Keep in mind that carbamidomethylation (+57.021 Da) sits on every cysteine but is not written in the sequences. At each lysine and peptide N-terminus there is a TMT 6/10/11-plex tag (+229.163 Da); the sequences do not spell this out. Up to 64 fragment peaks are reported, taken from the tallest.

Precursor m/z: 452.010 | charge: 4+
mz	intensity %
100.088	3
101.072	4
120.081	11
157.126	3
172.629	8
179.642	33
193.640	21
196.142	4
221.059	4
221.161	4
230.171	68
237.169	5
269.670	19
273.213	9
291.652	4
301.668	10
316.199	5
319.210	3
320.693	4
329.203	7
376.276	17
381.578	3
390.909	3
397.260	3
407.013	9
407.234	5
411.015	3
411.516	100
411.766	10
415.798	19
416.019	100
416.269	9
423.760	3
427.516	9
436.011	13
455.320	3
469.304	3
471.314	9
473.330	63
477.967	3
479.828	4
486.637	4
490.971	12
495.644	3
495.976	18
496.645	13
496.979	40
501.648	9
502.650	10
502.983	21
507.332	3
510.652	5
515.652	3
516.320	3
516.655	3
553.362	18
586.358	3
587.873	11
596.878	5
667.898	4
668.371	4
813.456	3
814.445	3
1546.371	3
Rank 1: RM[+15.9949]S[+79.9663]FQKPK - 0.99
Modifications: oxidation on M2 and phosphorylation on S3
Molecular formula: C69[13C]12H137N17[15N]3O21PS
Theoretical neutral mass: 1804.0039 Da
Bonds covered: 6 of 7
Species: Mus musculus
Observed mass: 1804.011 Da
Order not fixed by the main ion series: M2-S3
Peak labels: immonium Q = 101.072; immonium F = 120.081; b(1)++ = 193.640; tag ion = 230.171; y(2)++ = 237.169; b(3)-H3PO4++ = 301.668; y(1) = 376.276; y(3)++ = 415.798; parent-H3PO4++++ = 427.516; parent-CH4SO++++ = 436.011; y(2)-H2O = 455.320; y(4)-NH3++ = 471.314; y(2) = 473.330; y(4)++ = 479.828; y(5)++ = 553.362; y(6)-H3PO4++ = 587.873

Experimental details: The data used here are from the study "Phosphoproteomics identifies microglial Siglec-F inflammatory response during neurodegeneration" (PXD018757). The specimen is from Mus musculus. Recorded for this sample: method: TMT labelled, phosphopeptide enrichment, LC-MS/MS. Protein digestion was performed with trypsin. The technique used to fragment the peptides was HCD.